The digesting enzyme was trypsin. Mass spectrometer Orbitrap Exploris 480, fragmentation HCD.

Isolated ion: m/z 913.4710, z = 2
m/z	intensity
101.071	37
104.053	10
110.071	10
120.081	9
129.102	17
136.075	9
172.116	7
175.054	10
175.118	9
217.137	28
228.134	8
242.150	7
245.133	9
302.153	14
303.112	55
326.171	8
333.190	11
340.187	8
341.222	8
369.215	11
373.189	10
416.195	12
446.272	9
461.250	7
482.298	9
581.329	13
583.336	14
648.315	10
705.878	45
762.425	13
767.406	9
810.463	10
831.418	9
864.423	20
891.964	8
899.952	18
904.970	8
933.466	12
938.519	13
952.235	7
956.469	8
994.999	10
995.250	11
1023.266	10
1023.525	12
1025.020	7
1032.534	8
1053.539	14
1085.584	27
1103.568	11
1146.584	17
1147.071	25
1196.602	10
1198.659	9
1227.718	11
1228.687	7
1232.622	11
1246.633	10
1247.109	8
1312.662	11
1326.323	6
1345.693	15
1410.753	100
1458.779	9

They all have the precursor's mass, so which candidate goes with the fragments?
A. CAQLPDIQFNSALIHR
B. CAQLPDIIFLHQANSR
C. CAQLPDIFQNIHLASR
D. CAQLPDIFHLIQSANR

C - CAQLPDIFQNIHLASR.

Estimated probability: 0.99
Matched peaks:
101.071: imm. Q
110.071: imm. H
120.081: imm. F
175.054: b2
175.118: y1
228.134: internal NI
242.150: internal QL
303.112: b3
326.171: internal LPD
333.190: y3
416.195: b4
446.272: y4
461.250: y8-NH3 2+
583.336: y5
705.878: y12 2+
762.425: y13 2+
810.463: y7
904.970: precursor-NH3 2+
938.519: y8
1085.584: y9
1198.659: y10
1410.753: y12